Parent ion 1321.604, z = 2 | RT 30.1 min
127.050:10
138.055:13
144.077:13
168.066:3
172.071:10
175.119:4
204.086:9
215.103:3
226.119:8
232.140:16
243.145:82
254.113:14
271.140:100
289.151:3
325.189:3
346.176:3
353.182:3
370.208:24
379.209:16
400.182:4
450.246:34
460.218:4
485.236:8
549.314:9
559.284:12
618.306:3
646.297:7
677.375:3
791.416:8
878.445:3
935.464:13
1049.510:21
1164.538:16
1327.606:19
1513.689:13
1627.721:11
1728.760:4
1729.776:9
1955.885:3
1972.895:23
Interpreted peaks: y1+ = 175.119 | y2+ = 232.140 | y3+ = 379.209 | y4+ = 450.246 | y5+ = 549.314 | y6+ = 677.375 | y7+ = 791.416 | y8+ = 878.445 | y9+ = 935.464 | y10+ = 1049.510 | y11+ = 1164.538 | y12+ = 1327.606 | y13+ = 1513.689 | y14+ = 1627.721 | y15+ = 1728.760 | y17+ = 1972.895 | b1+ = 172.071 | b2+ = 271.140 | b3+ = 370.208 | b4+ = 485.236 | b2-NH3+ = 254.113 | b3-NH3+ = 353.182 | a1+ = 144.077 | a2+ = 243.145 | int VD = 215.103 | int QP = 226.119 | int PFT = 346.176 | int VDGQ = 400.182 | int PFTN = 460.218 | int PFTNW = 646.297
Proposed peptide: [Carbamidomethyl]-NVVDGQPFTNWYDNGSNQVAFGR
Match confidence: 85%
Modified residues: carbamidomethylation on the N-terminus
Elemental formula: C116H164N34O38
Bonds covered: 20 of 22
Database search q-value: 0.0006
Order not shown by the fragments: G5-Q6, P7-F8

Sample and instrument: The sample is from Homo sapiens. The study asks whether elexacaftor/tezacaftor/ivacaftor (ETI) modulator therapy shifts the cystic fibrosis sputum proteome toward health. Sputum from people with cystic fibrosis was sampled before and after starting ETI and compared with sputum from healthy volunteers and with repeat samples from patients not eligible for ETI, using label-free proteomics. The sample: material: sputum. Enzyme: trypsin. The experiment used Q Exactive HF as its mass spectrometer.